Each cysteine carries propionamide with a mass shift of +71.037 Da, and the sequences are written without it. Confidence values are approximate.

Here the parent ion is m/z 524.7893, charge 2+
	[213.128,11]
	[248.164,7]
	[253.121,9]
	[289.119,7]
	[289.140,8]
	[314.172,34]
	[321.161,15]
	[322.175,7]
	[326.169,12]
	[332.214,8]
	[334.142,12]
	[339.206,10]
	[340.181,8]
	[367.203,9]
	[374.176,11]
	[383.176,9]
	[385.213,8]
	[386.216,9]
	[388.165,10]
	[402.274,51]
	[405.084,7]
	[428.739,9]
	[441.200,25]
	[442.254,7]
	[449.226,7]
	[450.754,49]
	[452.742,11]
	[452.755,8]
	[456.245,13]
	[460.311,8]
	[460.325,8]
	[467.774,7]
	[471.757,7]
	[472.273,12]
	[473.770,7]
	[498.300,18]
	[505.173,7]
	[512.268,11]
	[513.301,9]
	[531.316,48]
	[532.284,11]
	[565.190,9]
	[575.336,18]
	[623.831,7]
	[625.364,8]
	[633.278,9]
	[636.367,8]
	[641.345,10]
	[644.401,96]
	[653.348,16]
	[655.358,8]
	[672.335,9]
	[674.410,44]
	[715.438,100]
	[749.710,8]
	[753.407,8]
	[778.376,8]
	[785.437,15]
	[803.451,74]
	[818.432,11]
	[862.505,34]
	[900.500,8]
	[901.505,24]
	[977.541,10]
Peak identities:
715.44 y7
644.40 y6
402.27 y4
531.32 y5
862.51 y8
314.17 int(ALE)
334.14 b3
977.54 y9
513.30 y5-H2O
385.21 int(ALEA)
Interpretation: ADFALEALAK
Assignment confidence: 0.50
Other possibilities: ADFAIEALAK (0.50)

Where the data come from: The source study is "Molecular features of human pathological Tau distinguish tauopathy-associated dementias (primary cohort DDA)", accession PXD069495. Sample from Homo sapiens. Pathological Tau was isolated from post-mortem brains of people with different tauopathies (Alzheimer disease, familial AD, chronic traumatic encephalopathy, corticobasal degeneration, Pick's disease, progressive supranuclear palsy, dementia with Lewy bodies) and healthy controls to map disease-specific post-translational modifications. This subset holds data-dependent acquisition runs of sarkosyl-insoluble Tau fractions from Alzheimer disease and chronic traumatic encephalopathy cases. Conditions of this sample: material: cerebral cortex; clinical group: Alzheimer disease; extract: sarkosyl-insoluble fraction. Enzymatic digestion was performed using trypsin. The spectra were recorded on timsTOF Pro.